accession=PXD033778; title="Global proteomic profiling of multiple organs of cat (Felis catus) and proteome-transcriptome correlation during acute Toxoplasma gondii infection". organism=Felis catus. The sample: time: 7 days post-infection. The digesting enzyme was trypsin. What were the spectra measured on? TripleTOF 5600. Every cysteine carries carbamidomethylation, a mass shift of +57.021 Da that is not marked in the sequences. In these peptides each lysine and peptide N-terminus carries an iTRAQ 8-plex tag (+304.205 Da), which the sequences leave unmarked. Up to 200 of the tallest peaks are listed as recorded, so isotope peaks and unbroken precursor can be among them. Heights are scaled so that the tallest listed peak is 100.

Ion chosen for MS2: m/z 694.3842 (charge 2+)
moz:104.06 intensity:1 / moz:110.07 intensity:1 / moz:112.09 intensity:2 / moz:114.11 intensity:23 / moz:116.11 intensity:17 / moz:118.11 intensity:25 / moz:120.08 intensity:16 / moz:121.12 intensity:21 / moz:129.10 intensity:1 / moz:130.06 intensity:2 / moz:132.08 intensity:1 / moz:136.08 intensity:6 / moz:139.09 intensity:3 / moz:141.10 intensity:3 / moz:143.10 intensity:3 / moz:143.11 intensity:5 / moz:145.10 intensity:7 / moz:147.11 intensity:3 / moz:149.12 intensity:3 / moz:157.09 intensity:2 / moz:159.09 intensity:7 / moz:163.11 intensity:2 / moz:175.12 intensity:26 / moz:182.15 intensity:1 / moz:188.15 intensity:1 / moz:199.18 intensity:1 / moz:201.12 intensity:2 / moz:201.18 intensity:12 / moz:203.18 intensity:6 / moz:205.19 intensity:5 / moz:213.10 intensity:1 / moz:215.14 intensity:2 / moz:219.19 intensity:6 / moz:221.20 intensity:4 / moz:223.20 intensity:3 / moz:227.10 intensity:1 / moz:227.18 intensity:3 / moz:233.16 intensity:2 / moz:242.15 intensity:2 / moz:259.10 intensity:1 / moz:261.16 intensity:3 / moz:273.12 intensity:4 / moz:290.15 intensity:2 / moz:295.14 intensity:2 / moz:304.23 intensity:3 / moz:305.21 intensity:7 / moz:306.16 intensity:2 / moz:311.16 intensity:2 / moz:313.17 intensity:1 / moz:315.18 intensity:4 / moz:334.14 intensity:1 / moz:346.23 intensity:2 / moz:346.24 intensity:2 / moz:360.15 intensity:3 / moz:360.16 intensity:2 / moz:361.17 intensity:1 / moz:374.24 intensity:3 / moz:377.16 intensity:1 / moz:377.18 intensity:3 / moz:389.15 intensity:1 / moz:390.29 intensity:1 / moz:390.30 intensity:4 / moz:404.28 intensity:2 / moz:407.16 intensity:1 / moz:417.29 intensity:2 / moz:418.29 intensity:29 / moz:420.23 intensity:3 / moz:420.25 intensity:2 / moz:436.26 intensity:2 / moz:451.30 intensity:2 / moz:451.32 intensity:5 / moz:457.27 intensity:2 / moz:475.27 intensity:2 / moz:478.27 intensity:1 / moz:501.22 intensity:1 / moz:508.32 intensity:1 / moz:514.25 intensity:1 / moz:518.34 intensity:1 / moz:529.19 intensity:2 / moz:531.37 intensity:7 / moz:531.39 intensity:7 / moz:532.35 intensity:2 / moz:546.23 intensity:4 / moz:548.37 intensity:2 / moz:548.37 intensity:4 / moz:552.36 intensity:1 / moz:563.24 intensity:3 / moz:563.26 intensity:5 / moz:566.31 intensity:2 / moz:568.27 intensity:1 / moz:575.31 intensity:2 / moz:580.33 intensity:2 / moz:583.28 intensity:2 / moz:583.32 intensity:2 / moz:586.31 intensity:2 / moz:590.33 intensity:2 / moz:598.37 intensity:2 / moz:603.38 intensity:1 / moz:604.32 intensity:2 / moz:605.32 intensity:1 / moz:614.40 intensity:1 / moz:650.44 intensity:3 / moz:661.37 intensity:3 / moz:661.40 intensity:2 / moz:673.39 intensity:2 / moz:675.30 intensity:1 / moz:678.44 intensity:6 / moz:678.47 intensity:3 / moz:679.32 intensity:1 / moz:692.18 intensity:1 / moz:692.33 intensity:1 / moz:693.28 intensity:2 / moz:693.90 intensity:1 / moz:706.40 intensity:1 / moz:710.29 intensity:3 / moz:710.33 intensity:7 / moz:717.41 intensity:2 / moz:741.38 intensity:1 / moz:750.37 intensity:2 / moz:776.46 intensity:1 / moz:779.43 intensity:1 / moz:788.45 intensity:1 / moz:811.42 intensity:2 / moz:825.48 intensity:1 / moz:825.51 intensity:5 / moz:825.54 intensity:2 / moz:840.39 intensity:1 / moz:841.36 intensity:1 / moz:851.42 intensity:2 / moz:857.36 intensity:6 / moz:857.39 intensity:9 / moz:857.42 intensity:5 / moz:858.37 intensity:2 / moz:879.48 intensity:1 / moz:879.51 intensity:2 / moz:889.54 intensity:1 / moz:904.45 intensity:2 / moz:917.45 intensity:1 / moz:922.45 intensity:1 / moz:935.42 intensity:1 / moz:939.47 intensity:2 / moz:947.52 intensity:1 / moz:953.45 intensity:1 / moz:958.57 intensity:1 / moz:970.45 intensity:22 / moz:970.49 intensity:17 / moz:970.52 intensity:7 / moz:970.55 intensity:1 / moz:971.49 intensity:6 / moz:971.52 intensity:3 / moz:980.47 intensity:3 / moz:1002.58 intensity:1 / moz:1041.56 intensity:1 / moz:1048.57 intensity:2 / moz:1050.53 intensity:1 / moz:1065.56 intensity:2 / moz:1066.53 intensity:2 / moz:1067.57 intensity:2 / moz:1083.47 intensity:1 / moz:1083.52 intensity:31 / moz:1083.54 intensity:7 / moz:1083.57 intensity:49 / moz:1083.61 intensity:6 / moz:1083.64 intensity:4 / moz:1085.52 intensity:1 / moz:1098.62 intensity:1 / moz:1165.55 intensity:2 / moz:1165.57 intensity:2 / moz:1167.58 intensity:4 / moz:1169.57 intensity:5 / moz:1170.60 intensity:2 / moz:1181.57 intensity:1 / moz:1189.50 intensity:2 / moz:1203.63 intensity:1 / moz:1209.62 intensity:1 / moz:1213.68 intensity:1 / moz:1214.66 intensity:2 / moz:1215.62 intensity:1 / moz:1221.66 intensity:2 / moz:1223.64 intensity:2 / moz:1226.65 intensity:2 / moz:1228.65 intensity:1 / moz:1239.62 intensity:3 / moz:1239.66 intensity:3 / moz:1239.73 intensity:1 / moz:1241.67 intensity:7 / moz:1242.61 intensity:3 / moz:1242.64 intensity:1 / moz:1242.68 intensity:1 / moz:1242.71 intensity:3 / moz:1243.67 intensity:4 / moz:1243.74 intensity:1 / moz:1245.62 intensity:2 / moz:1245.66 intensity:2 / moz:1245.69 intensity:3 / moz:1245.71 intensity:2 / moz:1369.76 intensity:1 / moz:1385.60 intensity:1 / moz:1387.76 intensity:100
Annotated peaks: 175.12 (y1 +R); 290.15 (y2 +D); 377.18 (y3 +S); 563.26 (y4 +W); 710.33 (y5 +F); 857.39 (y6 +F); 970.49 (y7 +L); 418.29 (b1 +L); 531.39 (b2 +L); 678.44 (b3 +F); 825.51 (b4 +F); 1098.62 (b6 +WS); 1213.68 (b7 +D); 273.12 (y2-NH3); 360.15 (y3-NH3); 546.23 (y4-NH3); 692.33 (y5-H2O); 953.45 (y7-NH3); 390.30 (a1); 650.44 (a3); 1387.76 (prec); 389.15 (WSD internal); 112.09 (R-NH3 immonium); 159.09 (W immonium); 305.21 (intact tag); 114.11 (reporter); 116.11 (reporter); 118.11 (reporter); 121.12 (reporter); 971.49 (y7 iso1)
Candidates, best first:
#1 LLFFWSDR [99%]
PTMs: only the fixed ones; Formula: C61[13C]7H98N15[15N]O15; Monoisotopic mass: 1386.7603 Da; Precursor mass error: -4.6 ppm; Share of listed intensity explained: 41%; Bonds covered: 7 of 7; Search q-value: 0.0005; Measured neutral mass: 1386.754 Da